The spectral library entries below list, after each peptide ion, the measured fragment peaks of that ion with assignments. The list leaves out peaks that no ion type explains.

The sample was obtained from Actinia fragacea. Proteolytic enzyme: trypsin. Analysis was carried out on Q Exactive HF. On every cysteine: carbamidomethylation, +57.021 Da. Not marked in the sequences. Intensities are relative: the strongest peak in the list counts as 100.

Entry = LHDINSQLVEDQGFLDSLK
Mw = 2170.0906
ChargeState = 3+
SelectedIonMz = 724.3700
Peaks
101.071(14%) Q immonium
102.055(11%) E immonium
110.071(19%) H immonium
120.081(36%) F immonium
129.102(31%) y(1)-H2O
130.086(10%) y(1)-NH3
147.112(23%) y(1)
173.128(12%) SL-CO internal
185.164(10%) LV-CO internal
198.086(7%) SQ-H2O internal
201.123(22%) SL internal
213.159(7%) LV internal
216.097(11%) SQ internal
229.118(18%) DI internal
244.092(12%) DQ internal
251.150(18%) b(2)
260.197(8%) y(2)
297.154(6%) b(5)++
301.113(6%) DQG internal
331.665(8%) b(6)-H2O++
340.670(19%) b(6)++
344.143(5%) VED internal
347.228(27%) y(3)
366.176(19%) b(3)
395.694(20%) b(7)-H2O++
396.187(16%) b(7)-NH3++
404.699(20%) b(7)++
452.732(5%) b(8)-NH3++
461.240(17%) b(8)++
462.254(31%) y(4)
479.260(15%) b(4)
575.338(32%) y(5)
593.302(27%) b(5)
662.320(9%) b(6)-H2O
680.335(15%) b(6)
722.406(20%) y(6)
779.427(74%) y(7)
790.381(33%) b(7)-H2O
808.392(100%) b(7)
890.459(26%) y(8)-NH3
893.478(12%) a(8)
903.458(5%) y(16)++
904.451(16%) b(8)-NH3
907.484(24%) y(8)
921.475(88%) b(8)
1020.545(19%) b(9)
1022.512(63%) y(9)
1133.543(21%) y(10)-H2O
1149.581(6%) b(10)
1151.554(88%) y(10)
1250.624(33%) y(11)
1363.710(10%) y(12)
Assignment confidence: 0.99

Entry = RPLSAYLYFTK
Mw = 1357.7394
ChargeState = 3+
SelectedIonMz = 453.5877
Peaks
112.087(3%) R-NH3 immonium
120.081(47%) F immonium
129.102(20%) y(1)-H2O
130.086(9%) y(1)-NH3
136.075(100%) Y immonium
147.112(23%) y(1)
173.128(3%) LS-CO internal
175.118(8%) b(3)-H2O++
183.112(3%) LS-H2O internal
201.123(5%) LS internal
207.112(3%) AY-CO internal
221.128(3%) FT-CO internal
230.149(5%) y(2)-H2O
235.106(7%) AY internal
248.160(28%) y(2)
249.122(3%) FT internal
249.159(15%) YL-CO internal
254.160(5%) b(2)
277.154(10%) YL internal
279.649(2%) y(4)++
283.143(9%) YF-CO internal
311.138(5%) YF internal
367.244(7%) b(3)
395.227(21%) y(3)
412.184(4%) YFT internal
436.265(13%) b(4)-H2O
497.317(23%) a(5)
507.303(3%) b(5)-H2O
525.312(48%) b(5)
558.290(28%) y(4)
660.380(18%) a(6)
670.363(2%) b(6)-H2O
671.373(17%) y(5)
688.371(26%) b(6)
773.462(4%) a(7)
801.456(5%) b(7)
834.434(6%) y(6)
Assignment confidence: 0.99

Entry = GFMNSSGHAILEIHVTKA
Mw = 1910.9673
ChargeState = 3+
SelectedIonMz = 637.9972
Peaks
102.055(11%) E immonium
104.053(54%) M immonium
110.071(25%) H immonium
120.081(57%) F immonium
177.102(100%) a(2)
201.123(7%) y(2)-NH3
202.082(3%) NS internal
205.097(33%) b(2)
218.149(15%) y(2)
230.149(12%) TK internal
237.134(5%) HV internal
246.090(8%) MN internal
251.150(3%) IH internal
278.166(6%) y(5)++
319.197(19%) y(3)
334.707(5%) y(6)++
336.136(3%) b(3)
338.183(3%) HVT internal
350.217(4%) IHV internal
353.155(3%) SGHA internal
418.264(12%) y(4)
466.275(3%) HVTK internal
555.323(14%) y(5)
569.963(3%) y(16)+++
616.356(5%) y(11)++
644.867(4%) y(12)++
668.405(7%) y(6)
688.386(7%) y(13)++
722.892(3%) y(14)-H2O++
731.901(14%) y(14)++
779.914(3%) y(15)-H2O++
780.406(7%) y(15)-NH3++
788.923(26%) y(15)++
797.449(8%) y(7)
845.442(4%) y(16)-H2O++
845.932(8%) y(16)-NH3++
854.442(18%) y(16)++
889.359(5%) b(9)
910.534(13%) y(8)
1023.618(9%) y(9)
1094.652(12%) y(10)
Assignment confidence: 0.99

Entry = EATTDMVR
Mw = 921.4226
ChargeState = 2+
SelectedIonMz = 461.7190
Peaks
102.055(20%) a(1)
104.053(60%) M immonium
158.092(16%) y(1)-NH3
173.091(48%) a(2)
175.118(94%) y(1)
183.076(23%) b(2)-H2O
201.086(18%) b(2)
257.160(7%) y(2)-NH3
274.187(26%) y(2)
284.123(17%) b(3)-H2O
405.227(62%) y(3)
520.253(100%) y(4)
603.290(6%) y(5)-H2O
621.300(66%) y(5)
722.347(64%) y(6)
793.385(9%) y(7)
Assignment confidence: 0.99